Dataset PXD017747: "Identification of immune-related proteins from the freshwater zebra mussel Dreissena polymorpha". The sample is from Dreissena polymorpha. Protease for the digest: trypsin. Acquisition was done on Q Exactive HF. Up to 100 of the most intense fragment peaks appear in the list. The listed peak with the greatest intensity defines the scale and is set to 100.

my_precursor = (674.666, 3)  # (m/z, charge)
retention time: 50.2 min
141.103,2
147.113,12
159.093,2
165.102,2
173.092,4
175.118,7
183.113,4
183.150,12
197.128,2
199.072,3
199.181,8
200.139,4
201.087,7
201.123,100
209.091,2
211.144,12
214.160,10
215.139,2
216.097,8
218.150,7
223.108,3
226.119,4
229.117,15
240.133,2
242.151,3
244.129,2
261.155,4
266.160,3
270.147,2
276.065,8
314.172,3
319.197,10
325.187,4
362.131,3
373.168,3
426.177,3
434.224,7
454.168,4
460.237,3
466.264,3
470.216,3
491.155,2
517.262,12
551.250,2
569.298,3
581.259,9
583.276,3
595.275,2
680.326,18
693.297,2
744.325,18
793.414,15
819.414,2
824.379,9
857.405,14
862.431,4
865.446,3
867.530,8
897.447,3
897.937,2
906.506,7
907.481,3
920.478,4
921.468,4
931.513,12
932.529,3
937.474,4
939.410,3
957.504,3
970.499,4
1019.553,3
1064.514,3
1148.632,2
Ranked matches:
  DLDSNHKELLLYM[Oxidation]DTAK, 0.99
Mods: oxidation on M13; Elemental formula: C87H140N22O31S; Intensity explained: 54%; Bond coverage: 10 of 16; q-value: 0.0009; Protein match: Uncharacterized protein (DPMN_117771, A0A9D4JPL9); Residues: 723-739; Stretches of unproven order: D1-L2, D3-E8
Fragment matches:
- 147.113: y(1)
- 218.150: y(2)
- 319.197: y(3)
- 434.224: y(4)
- 581.259: y(5)
- 744.325: y(6)
- 857.405: y(7)
- 970.499: y(8)
- 897.447: y(15)++
- 229.117: b(2)
- 939.410: b(8)
- 470.216: b(8)++
- 200.139: y(2)-H2O
- 517.262: y(5)-CH4SO
- 680.326: y(6)-CH4SO
- 793.414: y(7)-CH4SO
- 865.446: y(15)-CH4SO++
- 201.123: a(2)
- 173.092: int TA
- 266.160: int HK
- 454.168: int DSNH